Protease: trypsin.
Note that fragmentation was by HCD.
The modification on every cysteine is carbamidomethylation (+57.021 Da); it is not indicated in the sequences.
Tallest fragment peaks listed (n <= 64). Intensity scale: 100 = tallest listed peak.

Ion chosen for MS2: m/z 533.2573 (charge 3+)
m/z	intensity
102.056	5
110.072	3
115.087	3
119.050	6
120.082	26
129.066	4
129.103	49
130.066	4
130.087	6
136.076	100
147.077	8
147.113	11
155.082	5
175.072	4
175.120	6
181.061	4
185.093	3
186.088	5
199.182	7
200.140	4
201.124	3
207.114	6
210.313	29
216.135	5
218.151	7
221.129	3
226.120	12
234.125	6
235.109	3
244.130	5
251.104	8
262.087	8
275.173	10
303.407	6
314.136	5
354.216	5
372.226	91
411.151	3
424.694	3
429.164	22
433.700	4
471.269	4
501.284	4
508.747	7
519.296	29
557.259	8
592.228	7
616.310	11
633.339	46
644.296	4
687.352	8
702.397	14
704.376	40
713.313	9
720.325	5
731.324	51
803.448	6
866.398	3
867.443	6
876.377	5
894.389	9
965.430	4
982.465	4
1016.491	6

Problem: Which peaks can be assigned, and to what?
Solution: y1 147.11, y2 218.15, y3 275.17, y4 372.23, y5 519.30, y6 633.34, y7 704.38, y8 867.44, y9 982.47, b2 175.07, b5++ 244.13, b7 731.32, b8 894.39, b9 965.43, y1-H2O 129.10, y1-NH3 130.09, y2-H2O 200.14, y2-NH3 201.12, y4-H2O 354.22, y6-NH3 616.31, y7-NH3 687.35, b7-H2O 713.31, b8-H2O 876.38, a2 147.08, a8 866.40, int. GA 129.07, int. PG 155.08, int. PS 185.09, int. AN 186.09, int. YA-CO 207.11, int. SK 216.14, int. PGA 226.12, int. YA 235.11, int. PSE 314.14, int. PSED 429.16, int. PSEDY 592.23, E immonium 102.06, F immonium 120.08, Y immonium 136.08

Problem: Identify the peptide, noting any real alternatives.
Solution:
- SSKPSEDYANFPGAK: 99%